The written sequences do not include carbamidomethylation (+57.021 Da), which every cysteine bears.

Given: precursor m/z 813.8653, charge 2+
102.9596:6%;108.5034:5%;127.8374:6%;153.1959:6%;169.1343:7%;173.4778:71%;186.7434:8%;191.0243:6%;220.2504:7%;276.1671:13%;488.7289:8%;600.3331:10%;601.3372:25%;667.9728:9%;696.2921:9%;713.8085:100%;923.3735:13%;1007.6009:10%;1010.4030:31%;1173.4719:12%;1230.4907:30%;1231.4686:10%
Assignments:
mz,ion
276.1671,y2
923.3735,y8
1010.4030,y9
1173.4719,y10
1230.4907,y11
713.8085,y13++
Sequence: SIPVGYSTNDDSDTR
Confidence: 90%
PTMs: none | Formula: C66H103N19O29 | Calculated mass: 1625.7169 Da | Precursor mass error: -0.5 ppm | Intensity explained: 50% | Neutral mass: 1625.716 Da

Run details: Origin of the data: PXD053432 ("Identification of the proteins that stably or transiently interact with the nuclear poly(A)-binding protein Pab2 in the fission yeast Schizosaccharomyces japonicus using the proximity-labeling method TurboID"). Sample source (organism): Schizosaccharomyces japonicus. Cells lysed in RIPA buffer; biotinylated proteins captured on streptavidin beads, trypsin-digested, desalted on SOLAµ plates; label-free nanoLC-MS/MS (Easy-nLC 1200, 60-min C18 gradient) on Orbitrap Fusion; MaxQuant search. Recorded for this sample: material: vegetative cells; genotype: parental strain (untagged); treatment: no bait (parental control); extract: streptavidin enrichment of biotinylated proteins. Protease for the digest: trypsin. Fragmentation: HCD; instrument: Orbitrap Fusion.